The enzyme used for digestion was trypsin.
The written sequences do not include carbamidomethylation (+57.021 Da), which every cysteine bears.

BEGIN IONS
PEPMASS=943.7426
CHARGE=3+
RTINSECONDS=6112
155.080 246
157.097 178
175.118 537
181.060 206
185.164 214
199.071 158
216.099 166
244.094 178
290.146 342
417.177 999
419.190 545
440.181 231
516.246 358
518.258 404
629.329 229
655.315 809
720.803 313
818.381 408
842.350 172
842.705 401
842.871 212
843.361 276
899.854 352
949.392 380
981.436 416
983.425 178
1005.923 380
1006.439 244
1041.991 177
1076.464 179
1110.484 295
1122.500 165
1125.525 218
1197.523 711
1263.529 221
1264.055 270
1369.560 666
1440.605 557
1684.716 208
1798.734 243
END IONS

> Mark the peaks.
175.12: y1; 290.15: y2; 419.19: y3; 518.26: y4; 655.32: y5; 818.38: y6; 981.44: y7; 1110.48: y8; 1197.52: y9; 1369.56: y11; 1440.61: y12; 720.80: y12++; 842.35: y14++; 1798.73: y15; 899.85: y15++; 949.39: y16++; 1005.92: y17++; 842.71: y22+++; 199.07: b2-H2O; 440.18: b5-H2O; 155.08: PG internal; 216.10: NE-CO internal; 244.09: NE internal; 417.18: PGFD internal; 516.25: PGFDV internal; 629.33: PGFDVL internal

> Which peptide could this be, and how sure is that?
1) ESSPGFDVLVDNEAGDSEYYHVEDR, 99%